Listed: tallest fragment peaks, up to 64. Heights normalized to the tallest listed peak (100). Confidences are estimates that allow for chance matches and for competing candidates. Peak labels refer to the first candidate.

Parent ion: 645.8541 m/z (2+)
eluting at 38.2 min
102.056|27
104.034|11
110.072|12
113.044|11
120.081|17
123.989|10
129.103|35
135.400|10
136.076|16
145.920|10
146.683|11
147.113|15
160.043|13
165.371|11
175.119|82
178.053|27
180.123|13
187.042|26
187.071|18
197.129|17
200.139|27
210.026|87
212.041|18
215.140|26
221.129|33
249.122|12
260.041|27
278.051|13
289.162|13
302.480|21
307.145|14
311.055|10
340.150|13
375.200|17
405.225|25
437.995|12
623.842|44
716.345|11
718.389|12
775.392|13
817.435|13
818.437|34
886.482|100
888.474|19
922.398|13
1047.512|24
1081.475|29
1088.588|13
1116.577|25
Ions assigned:
  175.119 y1
  718.389 y6
  886.482 y8
  249.122 b2
  405.225 b3
  775.392 b7
  888.474 b8
  1116.577 b10
  221.129 a2
  1088.588 a10
  102.056 immonium E
  120.081 immonium F
Ranking:
* TFRPAAMLVER: 0.99
Modified residues: none
Chemical formula: C57H95N17O15S
Error: +1.7 ppm
Backbone bonds with an ion: 6 of 10
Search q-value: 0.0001
Observed mass: 1289.694 Da

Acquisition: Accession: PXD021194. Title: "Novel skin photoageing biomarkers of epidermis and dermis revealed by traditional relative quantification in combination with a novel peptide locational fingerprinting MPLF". The sample is from Homo sapiens. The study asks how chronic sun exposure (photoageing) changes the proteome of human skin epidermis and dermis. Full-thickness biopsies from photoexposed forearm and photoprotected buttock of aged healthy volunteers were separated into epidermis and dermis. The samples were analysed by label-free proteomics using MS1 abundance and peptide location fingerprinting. Proteolysis: trypsin. Instrument | Q Exactive.